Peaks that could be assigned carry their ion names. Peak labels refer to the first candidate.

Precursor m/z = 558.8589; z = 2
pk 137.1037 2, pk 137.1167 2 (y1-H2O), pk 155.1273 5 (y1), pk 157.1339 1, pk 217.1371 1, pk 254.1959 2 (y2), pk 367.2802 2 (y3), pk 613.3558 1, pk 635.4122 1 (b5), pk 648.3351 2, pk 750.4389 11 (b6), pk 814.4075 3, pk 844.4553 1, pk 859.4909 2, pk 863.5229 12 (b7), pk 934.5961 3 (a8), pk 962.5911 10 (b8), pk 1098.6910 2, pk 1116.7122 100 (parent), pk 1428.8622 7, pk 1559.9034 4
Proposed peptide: R[Label:13C(6)15N(4)]LLLEDLVK[Label:13C(6)15N(2)]
Confidence in the match: secure, 99%
Modifications: a heavy SILAC label on R1 and a heavy SILAC label on K9; Chemical formula: C38[13C]12H91N7[15N]6O14; Monoisotopic mass: 1115.7033 Da; Intensity explained: 86%; Species: Homo sapiens; Precursor neutral mass: 1115.703 Da

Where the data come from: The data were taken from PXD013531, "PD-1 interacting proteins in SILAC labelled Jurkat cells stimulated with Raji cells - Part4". The sample material stems from Homo sapiens. Sample conditions: strain: Jurkat T cells with heavy-labelled Raji B cells; material: PD-1-OST affinity-purified complexes from cell lysate; extract: Strep-Tactin affinity purification. The peptides come from proteins digested with trypsin. Data acquired on Orbitrap Fusion Lumos. Fragment m/z values are singly charged equivalents where a charge could be assigned, and as recorded otherwise.